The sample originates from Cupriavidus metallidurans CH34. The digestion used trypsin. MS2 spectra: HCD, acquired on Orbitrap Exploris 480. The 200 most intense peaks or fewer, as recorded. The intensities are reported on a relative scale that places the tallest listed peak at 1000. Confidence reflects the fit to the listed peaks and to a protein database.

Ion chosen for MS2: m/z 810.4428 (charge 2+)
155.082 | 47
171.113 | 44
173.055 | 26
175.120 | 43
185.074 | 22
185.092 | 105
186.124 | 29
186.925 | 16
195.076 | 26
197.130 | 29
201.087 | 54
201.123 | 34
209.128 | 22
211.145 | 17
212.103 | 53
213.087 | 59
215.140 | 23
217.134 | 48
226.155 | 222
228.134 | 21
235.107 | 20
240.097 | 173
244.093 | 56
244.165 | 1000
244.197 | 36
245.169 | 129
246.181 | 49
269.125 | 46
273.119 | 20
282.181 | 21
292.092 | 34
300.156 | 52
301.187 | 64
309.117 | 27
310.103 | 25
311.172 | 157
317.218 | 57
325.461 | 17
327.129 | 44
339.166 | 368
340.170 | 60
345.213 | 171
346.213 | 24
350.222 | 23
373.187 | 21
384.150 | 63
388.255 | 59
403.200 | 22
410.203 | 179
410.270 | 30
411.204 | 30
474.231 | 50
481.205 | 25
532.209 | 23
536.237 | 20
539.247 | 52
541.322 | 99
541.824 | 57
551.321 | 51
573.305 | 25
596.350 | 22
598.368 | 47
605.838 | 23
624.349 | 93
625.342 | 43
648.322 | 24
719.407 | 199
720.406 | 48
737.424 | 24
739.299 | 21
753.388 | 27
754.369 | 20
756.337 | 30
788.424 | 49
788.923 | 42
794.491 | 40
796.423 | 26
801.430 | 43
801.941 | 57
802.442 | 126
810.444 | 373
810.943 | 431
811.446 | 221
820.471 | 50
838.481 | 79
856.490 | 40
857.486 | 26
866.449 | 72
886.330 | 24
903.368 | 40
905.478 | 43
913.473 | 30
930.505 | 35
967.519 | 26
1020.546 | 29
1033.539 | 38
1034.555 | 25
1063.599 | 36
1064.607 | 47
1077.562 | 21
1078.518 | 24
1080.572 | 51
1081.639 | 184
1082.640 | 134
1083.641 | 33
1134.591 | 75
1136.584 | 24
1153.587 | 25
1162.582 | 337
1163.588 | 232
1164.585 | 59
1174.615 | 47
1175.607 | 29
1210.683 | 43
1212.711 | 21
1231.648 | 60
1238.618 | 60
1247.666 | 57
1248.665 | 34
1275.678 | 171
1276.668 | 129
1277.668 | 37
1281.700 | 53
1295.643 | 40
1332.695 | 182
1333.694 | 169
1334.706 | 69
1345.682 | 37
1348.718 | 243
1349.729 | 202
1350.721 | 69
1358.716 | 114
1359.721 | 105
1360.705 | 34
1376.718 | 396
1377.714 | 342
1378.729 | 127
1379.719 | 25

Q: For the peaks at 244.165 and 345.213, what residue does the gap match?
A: Spacing 101.048 -> threonine (T), residue mass 101.048.

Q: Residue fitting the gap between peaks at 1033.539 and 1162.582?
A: The residue matching the gap of 129.043 is glutamate (E), residue mass 129.043.

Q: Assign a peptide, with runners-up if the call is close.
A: [Gln->pyro-Glu]-QQVAEPLRQEITPK
Estimated probability: 99%

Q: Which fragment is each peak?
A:
mz,ion
171.113,internal VA
197.130,internal IT-H2O
201.087,internal AE
211.145,internal PL
212.103,a2
215.140,internal IT
226.155,y2-H2O
228.134,internal QV
240.097,b2
244.165,y2
245.169,y2 13C
300.156,internal VAE
311.172,a3
339.166,b3
340.170,b3 13C
345.213,y3
346.213,y3 13C
410.203,b4
411.204,b4 13C
539.247,b5
541.322,y9^2+
541.824,y9^2+ 13C
605.838,y10^2+
624.349,internal PLRQE
801.430,precursor-H2O^2+
810.444,precursor^2+
810.943,precursor^2+ 13C
811.446,precursor^2+ 13C2
905.478,b8
1033.539,b9
1064.607,y9-NH3
1081.639,y9
1082.640,y9 13C
1083.641,y9 13C2
1134.591,a10
1162.582,b10
1163.588,b10 13C
1164.585,b10 13C2
1210.683,y10
1247.666,a11
1248.665,a11 13C
1275.678,b11
1281.700,y11
1348.718,a12
1349.729,a12 13C
1350.721,a12 13C2
1358.716,b12-H2O
1359.721,b12-H2O 13C
1376.718,b12
1377.714,b12 13C
1378.729,b12 13C2